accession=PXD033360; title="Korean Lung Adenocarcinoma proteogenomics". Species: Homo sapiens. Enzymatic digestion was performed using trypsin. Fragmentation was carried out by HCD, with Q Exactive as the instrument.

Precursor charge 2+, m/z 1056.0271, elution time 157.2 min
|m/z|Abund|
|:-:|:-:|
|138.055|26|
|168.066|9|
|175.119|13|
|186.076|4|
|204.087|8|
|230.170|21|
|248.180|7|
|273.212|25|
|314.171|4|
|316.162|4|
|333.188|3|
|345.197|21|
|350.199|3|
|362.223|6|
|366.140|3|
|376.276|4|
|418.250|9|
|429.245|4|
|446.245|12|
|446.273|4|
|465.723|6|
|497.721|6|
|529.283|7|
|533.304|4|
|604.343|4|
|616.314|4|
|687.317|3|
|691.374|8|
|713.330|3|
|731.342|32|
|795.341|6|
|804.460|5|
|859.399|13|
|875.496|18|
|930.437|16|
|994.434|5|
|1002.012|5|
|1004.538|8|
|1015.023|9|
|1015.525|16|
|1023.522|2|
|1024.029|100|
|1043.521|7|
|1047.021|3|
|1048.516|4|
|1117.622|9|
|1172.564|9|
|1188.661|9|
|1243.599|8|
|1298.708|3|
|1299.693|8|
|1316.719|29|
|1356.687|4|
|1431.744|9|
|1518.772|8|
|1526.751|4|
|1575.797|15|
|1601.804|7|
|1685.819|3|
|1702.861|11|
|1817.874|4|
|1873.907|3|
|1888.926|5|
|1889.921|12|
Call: [TMT6plex]-DTM[Oxidation]SDQALEALSASLGTR (secure)
Chemical formula: C83[13C]4H148N23[15N]O34S
Matched intensity: 70%
Bond coverage: 16 of 17
Protein: Calpastatin (CAST, P20810)
Position in protein: 284-301
Fragment assignments: 175.119 is y1; 230.170 is tag ion; 314.171 is internal ALE; 316.162 is y3-NH3; 333.188 is y3; 345.197 is b1; 418.250 is a2; 429.245 is y4-NH3; 446.245 is b2; 446.273 is y4; 529.283 is b3-CH4SO; 533.304 is y5; 604.343 is y6; 616.314 is b4-CH4SO; 691.374 is y7; 731.342 is b5-CH4SO; 795.341 is b5; 804.460 is y8; 859.399 is b6-CH4SO; 875.496 is y9; 930.437 is b7-CH4SO; 994.434 is b7; 1004.538 is y10; 1024.029 is precursor-CH4SO^2; 1043.521 is b8-CH4SO; 1047.021 is precursor-H2O^2; 1117.622 is y11; 1172.564 is b9-CH4SO; 1188.661 is y12; 1243.599 is b10-CH4SO; 1298.708 is y13-H2O; 1299.693 is y13-NH3; 1316.719 is y13; 1356.687 is b11-CH4SO; 1431.744 is y14; 1518.772 is y15; 1601.804 is y16-CH4SO; 1702.861 is y17-CH4SO; 1817.874 is b16-H2O